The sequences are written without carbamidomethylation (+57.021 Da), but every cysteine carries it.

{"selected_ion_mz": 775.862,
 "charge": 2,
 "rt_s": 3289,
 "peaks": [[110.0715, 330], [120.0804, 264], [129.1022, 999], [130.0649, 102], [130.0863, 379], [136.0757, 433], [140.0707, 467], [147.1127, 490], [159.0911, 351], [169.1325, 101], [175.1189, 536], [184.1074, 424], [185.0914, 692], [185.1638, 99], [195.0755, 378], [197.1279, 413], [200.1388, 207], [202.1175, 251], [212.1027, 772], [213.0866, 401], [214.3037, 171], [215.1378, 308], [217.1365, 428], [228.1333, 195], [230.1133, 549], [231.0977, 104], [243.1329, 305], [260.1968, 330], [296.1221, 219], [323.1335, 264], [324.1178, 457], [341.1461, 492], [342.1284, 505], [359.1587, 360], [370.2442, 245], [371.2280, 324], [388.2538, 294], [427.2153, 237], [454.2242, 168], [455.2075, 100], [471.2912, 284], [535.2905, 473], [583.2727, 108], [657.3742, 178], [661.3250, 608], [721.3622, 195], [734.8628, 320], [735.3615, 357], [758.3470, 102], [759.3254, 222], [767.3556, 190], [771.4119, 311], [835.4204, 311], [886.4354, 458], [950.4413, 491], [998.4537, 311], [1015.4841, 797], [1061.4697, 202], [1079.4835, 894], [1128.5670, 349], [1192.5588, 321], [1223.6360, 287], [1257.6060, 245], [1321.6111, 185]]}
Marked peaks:
mz,ion
129.10,y1-H2O
130.09,y1-NH3
147.11,y1
159.09,immonium W
202.12,a2
212.10,b2-H2O
213.09,b2-NH3
215.14,int EI-CO
230.11,b2
231.10,int TE
243.13,int EI
260.20,y2
341.15,b3-H2O
342.13,b3-NH3
359.16,b3
370.24,y3-H2O
371.23,y3-NH3
388.25,y3
454.22,b4-H2O
455.21,b4-NH3
471.29,y4-CH4SO
535.29,y4
583.27,b5-H2O
657.37,y5-CH4SO
721.36,y5
767.36,precursor-NH3(2+)
771.41,y6-CH4SO
835.42,y6
886.44,y7-CH4SO
950.44,y7
1015.48,y8-CH4SO
1061.47,y8-H2O
1079.48,y8
1128.57,y9-CH4SO
1192.56,y9
1257.61,y10-CH4SO
1321.61,y10
Possible sequences: {"QTEIEDNWM[Oxidation]QLK": "near certain"}
Modified residues: oxidation on M9; Formula: C66H103N17O24S; Bonds covered: 10 of 11; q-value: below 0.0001; Neutral mass: 1549.709 Da; Order not shown by the fragments: Q1-T2

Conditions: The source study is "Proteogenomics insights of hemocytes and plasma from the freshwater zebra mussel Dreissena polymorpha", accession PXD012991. Material from Dreissena polymorpha was analysed. The proteins underwent trypsin digestion. Instrument | Q Exactive.